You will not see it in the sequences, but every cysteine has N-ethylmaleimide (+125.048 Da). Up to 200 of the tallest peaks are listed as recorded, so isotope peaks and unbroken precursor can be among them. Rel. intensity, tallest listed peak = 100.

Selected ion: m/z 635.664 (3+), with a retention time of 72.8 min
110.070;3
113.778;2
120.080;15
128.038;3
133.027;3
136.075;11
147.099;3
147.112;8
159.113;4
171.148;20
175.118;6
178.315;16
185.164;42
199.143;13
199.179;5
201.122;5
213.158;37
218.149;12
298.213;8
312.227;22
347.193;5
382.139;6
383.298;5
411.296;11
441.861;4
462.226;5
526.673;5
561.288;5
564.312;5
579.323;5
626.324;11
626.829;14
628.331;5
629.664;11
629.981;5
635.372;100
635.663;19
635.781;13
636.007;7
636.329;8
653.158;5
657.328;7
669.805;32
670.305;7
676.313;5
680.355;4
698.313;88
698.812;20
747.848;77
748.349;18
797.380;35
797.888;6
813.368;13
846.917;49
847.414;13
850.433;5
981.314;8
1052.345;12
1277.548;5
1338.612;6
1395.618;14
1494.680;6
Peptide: LVVVVGPCSIHDVDEAK, high
Formula: C84H137N21O27S
Calculated monoisotopic mass: 1903.9713 Da
Share of listed intensity explained: 68%
Bond coverage: 12 of 16
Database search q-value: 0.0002
Neutral mass: 1903.970 Da
Residues whose order the peaks leave open: L1-V2, P7-I10
Fragment matches: 110.070 -> H immonium; 147.112 -> y1; 171.148 -> int. VV-CO; 185.164 -> a2; 199.143 -> int. VV; 201.122 -> y2-NH3; 213.158 -> b2; 218.149 -> y2; 298.213 -> int. VVV; 312.227 -> b3; 347.193 -> y3; 383.298 -> a4; 411.296 -> b4; 462.226 -> y4; 561.288 -> y5; 629.664 -> precursor-H2O(3+); 629.981 -> precursor-NH3(3+); 635.663 -> precursor(3+); 669.805 -> y11(2+); 670.305 -> y11(2+) isotope; 676.313 -> y6; 698.313 -> y12(2+); 698.812 -> y12(2+) isotope; 747.848 -> y13(2+); 748.349 -> y13(2+) isotope; 797.380 -> y14(2+); 797.888 -> y14(2+) isotope; 813.368 -> y7; 846.917 -> y15(2+); 847.414 -> y15(2+) isotope; 1338.612 -> y11; 1395.618 -> y12; 1494.680 -> y13

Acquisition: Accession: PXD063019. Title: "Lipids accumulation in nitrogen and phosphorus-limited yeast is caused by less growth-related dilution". Organisms in this study: Yarrowia lipolytica and Rhodotorula toruloides. The proteins were cleaved with trypsin. The method of fragmentation was HCD.